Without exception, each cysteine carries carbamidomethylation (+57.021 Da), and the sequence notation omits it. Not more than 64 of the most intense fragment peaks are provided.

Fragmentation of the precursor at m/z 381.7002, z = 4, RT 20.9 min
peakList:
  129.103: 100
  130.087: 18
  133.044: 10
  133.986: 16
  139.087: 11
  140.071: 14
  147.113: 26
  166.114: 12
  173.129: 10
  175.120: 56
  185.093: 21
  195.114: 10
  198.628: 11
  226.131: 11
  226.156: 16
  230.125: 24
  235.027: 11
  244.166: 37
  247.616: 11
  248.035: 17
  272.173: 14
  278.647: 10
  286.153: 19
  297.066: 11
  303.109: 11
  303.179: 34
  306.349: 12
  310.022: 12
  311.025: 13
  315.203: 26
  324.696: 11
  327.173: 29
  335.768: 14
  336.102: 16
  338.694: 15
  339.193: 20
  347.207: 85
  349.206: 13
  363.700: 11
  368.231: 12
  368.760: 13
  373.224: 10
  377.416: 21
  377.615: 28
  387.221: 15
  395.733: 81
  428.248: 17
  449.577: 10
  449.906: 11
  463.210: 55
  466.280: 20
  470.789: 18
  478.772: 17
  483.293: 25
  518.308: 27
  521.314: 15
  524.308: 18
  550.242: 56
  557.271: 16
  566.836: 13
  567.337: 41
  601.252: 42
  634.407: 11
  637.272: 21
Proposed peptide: KHKGELPPSSCQR
P(correct): 99%
Modified residues: only the fixed ones; Error: +2.8 ppm; Cleavages seen: 7 of 12; Measured neutral mass: 1522.772 Da; Residues the ladder does not order: K1-L6
Interpreted peaks: 133.04: imm(C(cam)), 175.12: y1, 286.15: y2-NH3, 303.18: y2, 338.69: b6-NH3++, 347.21: b6++, 387.22: b7-NH3++, 395.73: b7++, 428.25: internal-KGEL, 463.21: y3, 478.77: b9-H2O++, 550.24: y4, 637.27: y5

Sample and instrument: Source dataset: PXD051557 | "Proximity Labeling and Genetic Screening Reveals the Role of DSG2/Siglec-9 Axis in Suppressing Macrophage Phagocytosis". Biological source: Homo sapiens. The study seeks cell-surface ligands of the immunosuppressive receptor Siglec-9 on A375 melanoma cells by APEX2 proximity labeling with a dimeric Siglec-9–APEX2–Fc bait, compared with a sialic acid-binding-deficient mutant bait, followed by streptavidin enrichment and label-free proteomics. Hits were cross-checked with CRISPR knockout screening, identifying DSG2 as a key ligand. Recorded for this sample: strain: A375 melanoma cell line; material: cells; extract: streptavidin enrichment of biotinylated proteins. Proteins were digested with trypsin. Instrument: Q Exactive, HCD.